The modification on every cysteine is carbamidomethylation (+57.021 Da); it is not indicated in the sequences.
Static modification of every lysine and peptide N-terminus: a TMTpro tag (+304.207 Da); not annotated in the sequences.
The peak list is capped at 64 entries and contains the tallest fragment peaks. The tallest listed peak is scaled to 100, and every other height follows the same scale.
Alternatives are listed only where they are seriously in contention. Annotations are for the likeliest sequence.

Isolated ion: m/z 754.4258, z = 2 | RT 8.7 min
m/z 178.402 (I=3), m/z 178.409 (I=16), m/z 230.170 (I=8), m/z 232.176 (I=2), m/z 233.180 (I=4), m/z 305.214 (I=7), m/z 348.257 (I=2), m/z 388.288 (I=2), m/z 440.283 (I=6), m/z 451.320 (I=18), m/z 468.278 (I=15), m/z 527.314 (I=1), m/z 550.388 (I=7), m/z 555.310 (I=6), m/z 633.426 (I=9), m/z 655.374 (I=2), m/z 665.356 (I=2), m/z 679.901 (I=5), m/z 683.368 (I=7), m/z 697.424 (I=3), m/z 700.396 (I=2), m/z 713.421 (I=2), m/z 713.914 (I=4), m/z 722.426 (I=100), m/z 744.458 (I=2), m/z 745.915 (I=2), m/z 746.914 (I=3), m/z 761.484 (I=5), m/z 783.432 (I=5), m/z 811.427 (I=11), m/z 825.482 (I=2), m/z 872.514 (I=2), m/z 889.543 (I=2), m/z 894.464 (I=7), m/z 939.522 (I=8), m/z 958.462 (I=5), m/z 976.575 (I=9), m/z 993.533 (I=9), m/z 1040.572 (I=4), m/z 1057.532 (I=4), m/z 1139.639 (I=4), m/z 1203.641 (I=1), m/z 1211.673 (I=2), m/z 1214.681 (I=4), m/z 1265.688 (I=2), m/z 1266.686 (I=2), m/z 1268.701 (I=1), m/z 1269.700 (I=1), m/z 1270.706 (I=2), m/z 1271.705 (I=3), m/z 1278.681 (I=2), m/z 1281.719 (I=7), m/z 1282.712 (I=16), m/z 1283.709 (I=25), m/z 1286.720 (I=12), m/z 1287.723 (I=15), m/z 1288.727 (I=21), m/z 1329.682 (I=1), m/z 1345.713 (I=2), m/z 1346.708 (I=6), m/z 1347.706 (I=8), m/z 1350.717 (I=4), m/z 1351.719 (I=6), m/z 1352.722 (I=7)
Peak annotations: intact tag 305.214; a1 440.283; y1 451.320; b1 468.278; a2 527.314; y2 550.388; b2 555.310; y3-CH4SO 633.426; a3 655.374; b3-H2O 665.356; b3 683.368; y3 697.424; precursor-CH4SO²⁺ 722.426; precursor-NH3²⁺ 745.915; y4-CH4SO 761.484; a4 783.432; b4 811.427; y4 825.482; y5-CH4SO 889.543; b5-CH4SO 894.464; b5 958.462; y6-CH4SO 976.575; b6-CH4SO 993.533; y6 1040.572; b6 1057.532
Peptide: YSQQM(ox)VK
Confidence in the match: near certain, 99%
Mods: oxidation on M5; Formula: C54[13C]14H112N12[15N]4O19S; Matched intensity: 53%; Bond coverage: 6 of 6; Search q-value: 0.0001; Protein's organism: Homo sapiens; Measured neutral mass: 1506.837 Da; Order not fixed by the main ion series: none

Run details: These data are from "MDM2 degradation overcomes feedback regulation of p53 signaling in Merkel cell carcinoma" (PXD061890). organism=Homo sapiens. Peptides were generated by digestion with trypsin. Run on Orbitrap Fusion Lumos, fragmented with HCD.